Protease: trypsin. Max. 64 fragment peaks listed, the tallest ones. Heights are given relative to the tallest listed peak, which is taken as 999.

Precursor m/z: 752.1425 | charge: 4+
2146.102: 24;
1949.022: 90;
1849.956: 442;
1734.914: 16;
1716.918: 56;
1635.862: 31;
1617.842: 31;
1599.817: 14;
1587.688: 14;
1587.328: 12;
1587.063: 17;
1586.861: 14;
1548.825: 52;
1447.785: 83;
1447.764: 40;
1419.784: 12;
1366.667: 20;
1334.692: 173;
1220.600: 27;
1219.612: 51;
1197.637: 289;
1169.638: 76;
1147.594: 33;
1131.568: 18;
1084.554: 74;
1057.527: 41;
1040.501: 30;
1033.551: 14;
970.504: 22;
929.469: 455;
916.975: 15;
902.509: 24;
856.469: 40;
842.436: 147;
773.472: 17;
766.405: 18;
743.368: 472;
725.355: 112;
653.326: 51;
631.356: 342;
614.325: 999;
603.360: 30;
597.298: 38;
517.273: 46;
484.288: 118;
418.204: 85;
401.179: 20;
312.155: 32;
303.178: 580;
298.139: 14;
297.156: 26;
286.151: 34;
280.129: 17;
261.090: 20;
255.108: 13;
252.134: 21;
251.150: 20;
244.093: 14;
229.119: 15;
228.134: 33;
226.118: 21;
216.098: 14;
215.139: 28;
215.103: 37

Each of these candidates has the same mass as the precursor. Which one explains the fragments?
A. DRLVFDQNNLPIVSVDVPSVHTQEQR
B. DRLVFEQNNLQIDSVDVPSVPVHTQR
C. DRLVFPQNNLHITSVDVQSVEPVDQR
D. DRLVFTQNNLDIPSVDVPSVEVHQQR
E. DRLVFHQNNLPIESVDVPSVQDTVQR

Answer: C
b and y ions with a match: 3 for A, 3 for B, 21 for C, 5 for D and 5 for E.

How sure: 99%
Fragment assignments: y5 = 614.325, y2 = 303.178, y6 = 743.368, y8 = 929.469, b16 = 1849.956, b5 = 631.356, b10 = 1197.637, b11 = 1334.692, y7 = 842.436, b4 = 484.288, y6-H2O = 725.355, b17 = 1949.022, y3 = 418.204, b12 = 1447.785, a10 = 1169.638, b9 = 1084.554, b15-H2O = 1716.918, b13 = 1548.825, y4 = 517.273, y9 = 1057.527, b7 = 856.469, y5-NH3 = 597.298, internal VD = 215.103, y2-NH3 = 286.151, internal NL = 228.134, internal PVD = 312.155, b14-H2O = 1617.842, b14 = 1635.862, y9-NH3 = 1040.501, a5 = 603.360, internal IT = 215.139, b19-H2O = 2146.102, b8 = 970.504, internal PQ = 226.118, y3-NH3 = 401.179, internal LH = 251.150, b13-NH3 2+ = 766.405, b15 = 1734.914, b16-NH3 2+ = 916.975, internal VE = 229.119, internal DQ = 244.093, internal QS = 216.098, b2-NH3 = 255.108, a12 = 1419.784